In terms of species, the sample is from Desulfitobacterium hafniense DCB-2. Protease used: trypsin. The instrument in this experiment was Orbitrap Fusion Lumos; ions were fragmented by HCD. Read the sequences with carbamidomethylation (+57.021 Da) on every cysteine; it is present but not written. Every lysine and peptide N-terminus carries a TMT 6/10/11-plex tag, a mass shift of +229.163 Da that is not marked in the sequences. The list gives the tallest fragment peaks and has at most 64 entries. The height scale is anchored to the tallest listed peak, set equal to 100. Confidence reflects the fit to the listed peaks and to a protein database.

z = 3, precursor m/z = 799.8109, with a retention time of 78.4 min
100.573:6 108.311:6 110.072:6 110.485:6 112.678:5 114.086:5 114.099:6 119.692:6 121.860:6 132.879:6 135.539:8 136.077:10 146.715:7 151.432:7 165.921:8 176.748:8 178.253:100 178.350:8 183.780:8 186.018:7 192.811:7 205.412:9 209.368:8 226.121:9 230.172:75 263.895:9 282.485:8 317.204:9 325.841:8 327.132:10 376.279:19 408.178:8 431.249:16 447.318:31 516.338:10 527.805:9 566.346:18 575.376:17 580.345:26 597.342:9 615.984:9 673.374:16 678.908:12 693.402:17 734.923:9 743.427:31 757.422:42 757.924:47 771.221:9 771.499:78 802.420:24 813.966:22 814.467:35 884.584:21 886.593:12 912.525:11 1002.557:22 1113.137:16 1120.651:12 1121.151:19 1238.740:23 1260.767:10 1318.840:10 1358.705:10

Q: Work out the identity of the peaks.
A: intact tag (230.172); b1 (317.204); y1 (376.279); b2 (431.249); y2 (447.318); a3 (516.338); y3 (575.376); b6^2 (580.345); b4 (673.374); b9^2 (757.422); b9^2 13C (757.924); y5 (771.499); b5 (802.420); b10^2 (813.966); b10^2 13C (814.467); y6 (884.584); y9 (1238.740)

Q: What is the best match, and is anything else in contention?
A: SNLEEKPQELPVQAK [99%]

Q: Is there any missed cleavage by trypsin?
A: No.

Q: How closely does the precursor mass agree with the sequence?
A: The deviation from the calculated m/z of 799.8034 is +9.4 ppm.

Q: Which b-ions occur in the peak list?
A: b1, b2, b4, b5, b6, b9 and b10.

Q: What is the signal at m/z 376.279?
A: mz=376.279; ion=y1; description=the last residue (K), charge 1+